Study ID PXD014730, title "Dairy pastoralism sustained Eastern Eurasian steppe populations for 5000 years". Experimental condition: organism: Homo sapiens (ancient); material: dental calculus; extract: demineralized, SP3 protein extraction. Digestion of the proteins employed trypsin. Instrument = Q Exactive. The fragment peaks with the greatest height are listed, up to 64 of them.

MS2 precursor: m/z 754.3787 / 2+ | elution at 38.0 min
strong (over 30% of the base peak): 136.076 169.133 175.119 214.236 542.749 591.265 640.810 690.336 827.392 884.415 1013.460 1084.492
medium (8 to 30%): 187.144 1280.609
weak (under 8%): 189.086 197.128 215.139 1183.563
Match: GGLPVAEGHVGAC[Carbamidomethyl]QR, probability 0.99
Chemical formula: C62H102N22O20S
Calculated monoisotopic mass: 1506.7361 Da
Precursor mass error: +4.4 ppm
Bonds covered: 9 of 14
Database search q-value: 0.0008
Measured neutral mass: 1506.743 Da
Ion assignments:
169.133 → internal PV-28
175.119 → y1
197.128 → internal PV
542.749 → y10^2+
591.265 → y5
640.810 → y12^2+
690.336 → y6
827.392 → y7
884.415 → y8
1013.460 → y9
1084.492 → y10
1183.563 → y11
1280.609 → y12